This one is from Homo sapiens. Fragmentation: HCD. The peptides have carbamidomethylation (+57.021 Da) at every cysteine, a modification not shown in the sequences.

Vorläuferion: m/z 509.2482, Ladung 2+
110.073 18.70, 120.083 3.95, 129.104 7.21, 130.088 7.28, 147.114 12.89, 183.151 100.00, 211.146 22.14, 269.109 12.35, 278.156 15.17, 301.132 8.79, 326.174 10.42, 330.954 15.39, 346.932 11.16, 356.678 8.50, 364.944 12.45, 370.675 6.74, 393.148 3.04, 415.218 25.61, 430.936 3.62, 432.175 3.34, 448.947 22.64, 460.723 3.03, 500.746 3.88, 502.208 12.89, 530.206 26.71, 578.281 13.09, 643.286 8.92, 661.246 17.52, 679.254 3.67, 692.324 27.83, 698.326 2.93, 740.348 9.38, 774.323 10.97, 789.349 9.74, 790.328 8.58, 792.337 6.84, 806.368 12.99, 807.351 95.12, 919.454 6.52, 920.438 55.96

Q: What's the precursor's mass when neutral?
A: That works out to 1016.482 Da: (m/z − 1.00728) × 2.

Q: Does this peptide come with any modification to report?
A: Yes, it is modified: deamidation on N3.

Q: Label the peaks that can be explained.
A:
| m/z | ion |
|---|---|
| 183.15 | a(2) |
| 807.35 | y(6) |
| 920.44 | y(7) |
| 692.32 | y(5) |
| 530.21 | internal-N[Deamidated]NYH |
| 415.22 | y(3) |
| 211.15 | b(2) |
| 110.07 | imm H |
| 278.16 | y(2) |
| 578.28 | y(4) |
| 147.11 | y(1) |
| 269.11 | internal-HM |
| 326.17 | b(3) |
| 740.35 | b(6) |
| 301.13 | internal-YH |
| 790.33 | y(6)-NH3 |
| 130.09 | y(1)-NH3 |
| 129.10 | y(1)-H2O |
| 370.68 | b(6)++ |
| 432.18 | internal-YHM |
| 460.72 | y(7)++ |

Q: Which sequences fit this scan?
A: PLN[Deamidated]NYHMK (99%)

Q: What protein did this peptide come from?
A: Putative nucleotidyltransferase MAB21L1 (MAB21L1, Q13394), residues 268 to 275 (shared; other genes: 1).